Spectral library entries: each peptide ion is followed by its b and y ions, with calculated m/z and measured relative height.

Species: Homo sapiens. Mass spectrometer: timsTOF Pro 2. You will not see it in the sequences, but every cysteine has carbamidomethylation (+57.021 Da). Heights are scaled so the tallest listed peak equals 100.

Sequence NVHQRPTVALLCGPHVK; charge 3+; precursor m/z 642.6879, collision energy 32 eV
405.72 (98) y(7)++;
417.22 (6) b(7)++;
462.26 (27) y(8)++;
466.76 (92) b(8)++;
479.24 (59) b(4);
502.28 (69) b(9)++;
537.31 (37) y(5);
558.82 (100) b(10)++;
615.36 (72) b(11)++;
635.34 (13) b(5);
646.36 (29) y(12)++;
695.37 (59) b(12)++;
697.35 (58) y(6);
723.89 (77) b(13)++;
724.41 (64) y(13)++;
788.44 (54) y(14)++;
810.43 (61) y(7);
840.94 (62) b(15)++;
856.97 (88) y(15)++;
890.48 (47) b(16)++;
923.51 (73) y(8);
932.51 (53) b(8);
994.55 (60) y(9);
1003.54 (27) b(9);
1116.63 (37) b(10);
1229.71 (40) b(11);
1291.72 (26) y(12)

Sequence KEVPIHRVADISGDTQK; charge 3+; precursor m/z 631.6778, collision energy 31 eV
258.14 (35) b(2);
318.15 (38) y(6)++;
357.21 (38) b(3);
376.22 (9) y(3);
430.76 (28) b(7)++;
454.27 (26) b(4);
480.29 (25) b(8)++;
491.25 (18) y(4);
515.81 (30) b(9)++;
548.27 (35) y(5);
573.32 (71) b(10)++;
595.31 (18) y(11)++;
629.87 (25) b(11)++;
635.30 (32) y(6);
663.84 (35) y(12)++;
673.38 (20) b(12)++;
704.41 (42) b(6);
720.38 (26) y(13)++;
748.38 (60) y(7);
759.41 (100) b(14)++;
768.91 (90) y(14)++;
809.93 (27) b(15)++;
818.44 (31) y(15)++;
863.41 (15) y(8);
873.96 (68) b(16)++;
882.97 (17) y(16)++;
934.45 (32) y(9);
1033.52 (14) y(10);
1145.64 (32) b(10);
1189.62 (14) y(11);
1258.73 (14) b(11);
1326.68 (5) y(12);
1439.76 (19) y(13)

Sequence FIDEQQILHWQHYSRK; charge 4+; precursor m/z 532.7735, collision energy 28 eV
376.19 (80) b(3);
390.25 (18) y(3);
502.76 (83) y(7)++;
553.31 (63) y(4);
571.29 (94) y(8)++;
627.83 (100) y(9)++;
684.37 (25) y(10)++;
690.37 (60) y(5);
748.40 (73) y(11)++;
761.35 (47) b(6);
812.43 (99) y(12)++;
818.43 (20) y(6);
934.46 (91) y(14)++;
987.51 (88) b(8);
1254.65 (49) y(9)

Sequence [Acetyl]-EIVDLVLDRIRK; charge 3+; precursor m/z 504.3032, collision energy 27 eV
286.70 (44) y(4)++;
400.76 (41) y(6)++;
416.30 (25) y(3);
450.29 (35) y(7)++;
499.24 (27) b(4);
506.83 (85) y(8)++;
564.35 (100) y(9)++;
572.40 (34) y(4)

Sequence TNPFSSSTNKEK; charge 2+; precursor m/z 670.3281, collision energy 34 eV
313.15 (96) b(3);
619.34 (100) y(5);
793.41 (95) y(7);
880.44 (94) y(8);
1027.51 (73) y(9);
1124.56 (96) y(10)

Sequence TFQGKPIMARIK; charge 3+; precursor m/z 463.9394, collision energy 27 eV
260.20 (17) y(2);
377.18 (20) b(3);
414.76 (61) y(7)++;
416.30 (16) y(3);
478.81 (26) y(8)++;
487.34 (10) y(4);
507.32 (21) y(9)++;
562.30 (20) b(5);
571.35 (33) y(10)++;
618.38 (27) y(5);
644.88 (20) y(11)++;
731.46 (15) y(6);
772.44 (13) b(7);
828.51 (100) y(7);
956.61 (21) y(8);
1013.63 (11) y(9)

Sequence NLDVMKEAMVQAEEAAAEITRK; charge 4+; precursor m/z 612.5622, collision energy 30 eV
303.21 (26) y(2);
343.16 (36) b(3);
394.73 (81) y(7)++;
415.71 (50) b(7)++;
430.25 (74) y(8)++;
442.23 (36) b(4);
517.35 (16) y(4);
559.30 (65) y(10)++;
573.27 (16) b(5);
594.81 (69) y(11)++;
646.39 (74) y(5);
658.84 (96) y(12)++;
708.38 (61) y(13)++;
717.43 (84) y(6);
773.90 (65) y(14)++;
788.46 (100) y(7);
830.41 (13) b(7);
859.50 (33) y(8);
873.94 (70) y(16)++;
901.44 (45) b(8);
937.99 (36) y(17)++;
988.54 (52) y(9);
1032.49 (20) b(9);
1117.58 (21) y(10);
1131.55 (20) b(10);
1188.62 (42) y(11);
1316.68 (16) y(12)

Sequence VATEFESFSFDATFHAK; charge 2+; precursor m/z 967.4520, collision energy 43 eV
355.21 (44) y(3);
502.28 (76) y(4);
603.32 (38) y(5);
677.31 (64) b(6);
764.35 (100) b(7);
911.41 (61) b(8);
1023.49 (43) y(9);
1145.52 (48) b(10);
1170.56 (62) y(10)

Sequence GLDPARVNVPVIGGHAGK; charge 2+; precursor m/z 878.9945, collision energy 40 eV
526.27 (83) y(6);
639.36 (100) y(7);
823.44 (75) b(8);
835.48 (69) y(9);
1231.72 (57) b(12)